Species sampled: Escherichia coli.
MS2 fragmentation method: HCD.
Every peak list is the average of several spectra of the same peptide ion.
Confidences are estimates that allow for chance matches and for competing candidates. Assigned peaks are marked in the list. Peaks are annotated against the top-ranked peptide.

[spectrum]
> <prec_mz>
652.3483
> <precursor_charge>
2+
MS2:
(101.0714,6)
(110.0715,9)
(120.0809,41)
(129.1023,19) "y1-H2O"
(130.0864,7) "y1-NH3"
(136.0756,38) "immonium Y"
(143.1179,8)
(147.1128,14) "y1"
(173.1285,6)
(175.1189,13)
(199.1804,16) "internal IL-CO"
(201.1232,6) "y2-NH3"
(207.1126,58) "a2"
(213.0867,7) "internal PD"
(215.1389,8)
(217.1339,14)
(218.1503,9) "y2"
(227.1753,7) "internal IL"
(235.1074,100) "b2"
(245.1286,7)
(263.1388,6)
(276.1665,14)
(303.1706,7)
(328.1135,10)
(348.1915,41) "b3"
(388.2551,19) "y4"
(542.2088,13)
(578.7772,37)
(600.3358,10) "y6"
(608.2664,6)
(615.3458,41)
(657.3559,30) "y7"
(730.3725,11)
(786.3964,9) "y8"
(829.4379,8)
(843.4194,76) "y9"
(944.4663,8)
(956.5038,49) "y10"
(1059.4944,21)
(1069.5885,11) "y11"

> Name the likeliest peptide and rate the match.
#1 AYILGEGPDGIAK	99%

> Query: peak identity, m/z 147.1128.
Peak at m/z 147.1128, assigned y1: the last residue (K), charge 1+.

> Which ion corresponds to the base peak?
The ion at m/z 235.1074 is b2, corresponding to the first 2 residues (AY), charge 1+.

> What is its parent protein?
Probable dimethyl sulfoxide reductase chain YnfF (ynfF, P77783), residues 328 to 340.